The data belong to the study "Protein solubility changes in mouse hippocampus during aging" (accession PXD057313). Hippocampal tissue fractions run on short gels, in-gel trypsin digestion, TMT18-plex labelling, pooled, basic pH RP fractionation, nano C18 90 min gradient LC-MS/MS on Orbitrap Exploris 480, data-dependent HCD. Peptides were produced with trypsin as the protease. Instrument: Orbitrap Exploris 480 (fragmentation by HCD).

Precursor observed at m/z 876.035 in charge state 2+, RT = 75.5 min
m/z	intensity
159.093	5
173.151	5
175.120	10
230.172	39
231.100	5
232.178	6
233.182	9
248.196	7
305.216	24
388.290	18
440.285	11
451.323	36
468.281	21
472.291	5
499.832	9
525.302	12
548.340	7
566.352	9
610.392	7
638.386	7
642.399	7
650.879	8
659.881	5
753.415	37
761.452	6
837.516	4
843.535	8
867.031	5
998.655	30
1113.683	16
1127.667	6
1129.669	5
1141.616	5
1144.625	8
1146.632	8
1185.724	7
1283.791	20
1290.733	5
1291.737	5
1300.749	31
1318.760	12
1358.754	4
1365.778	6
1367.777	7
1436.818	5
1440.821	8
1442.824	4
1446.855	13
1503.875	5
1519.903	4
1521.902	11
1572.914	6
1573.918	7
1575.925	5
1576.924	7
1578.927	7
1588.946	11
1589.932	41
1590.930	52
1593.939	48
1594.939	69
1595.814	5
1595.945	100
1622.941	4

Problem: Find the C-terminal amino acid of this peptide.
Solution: Lysine, K.

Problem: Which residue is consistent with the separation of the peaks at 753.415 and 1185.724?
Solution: gap=432.309; residue=lysine (K) with a TMTpro tag; residue mass=432.302

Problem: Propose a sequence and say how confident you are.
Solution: (+304.21)-YGIDK(+304.21)DK(+304.21) - 0.99

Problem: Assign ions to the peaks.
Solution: 305.216 cleaved tag, 440.285 a1, 451.323 y1, 468.281 b1, 525.302 b2, 548.340 y2-H2O, 566.352 y2, 610.392 a3, 638.386 b3, 642.399 y6++, 650.879 b6++, 753.415 b4, 867.031 parent-H2O++, 998.655 y3, 1113.683 y4, 1185.724 b5, 1283.791 y6, 1300.749 b6

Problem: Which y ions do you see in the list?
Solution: y1, y2, y3, y4 and y6.

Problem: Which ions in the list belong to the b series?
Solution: b1, b2, b3, b4, b5 and b6.